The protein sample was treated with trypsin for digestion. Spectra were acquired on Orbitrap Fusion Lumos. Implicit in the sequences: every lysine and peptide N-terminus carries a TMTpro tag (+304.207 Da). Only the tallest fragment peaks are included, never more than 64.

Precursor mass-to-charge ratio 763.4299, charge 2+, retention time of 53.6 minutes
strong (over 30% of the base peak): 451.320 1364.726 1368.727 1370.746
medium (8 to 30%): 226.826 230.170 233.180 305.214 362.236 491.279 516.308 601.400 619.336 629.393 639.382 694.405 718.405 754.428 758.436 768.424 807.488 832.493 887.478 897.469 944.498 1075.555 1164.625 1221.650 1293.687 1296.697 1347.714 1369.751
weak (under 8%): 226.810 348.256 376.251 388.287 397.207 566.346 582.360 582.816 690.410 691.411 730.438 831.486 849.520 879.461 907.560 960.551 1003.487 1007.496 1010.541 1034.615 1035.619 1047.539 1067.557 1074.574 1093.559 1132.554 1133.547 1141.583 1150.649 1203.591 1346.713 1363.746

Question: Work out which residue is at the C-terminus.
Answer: Residue: lysine (K).

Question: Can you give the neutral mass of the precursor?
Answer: Neutral mass = 2 × (m/z − 1.00728) = 1524.845 Da.

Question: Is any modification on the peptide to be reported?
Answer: Negative.

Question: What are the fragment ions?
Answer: 451.320 (y1), 582.360 (y2), 639.382 (y3), 768.424 (y4), 897.469 (y5), 1010.541 (y6), 1164.625 (y8), 582.816 (y8 2+), 362.236 (b1), 516.308 (b3), 629.393 (b4), 758.436 (b5), 887.478 (b6), 944.498 (b7), 879.461 (y5-H2O), 601.400 (a4), 730.438 (a5), 754.428 (precursor-H2O 2+), 397.207 (int(PGLE)), 305.214 (whole tag)

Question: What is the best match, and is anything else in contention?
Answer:
1) GPGLEEGMK, 99%
Apparently also in the isolation window: ADQVLQDK/2 at m/z 762.95, with 491.279 (b2), 566.346 (y2), 619.336 (b3), 694.405 (y3), 718.405 (b4), 807.488 (y4), 831.486 (b5), 1034.615 (y6), 1074.574 (b7)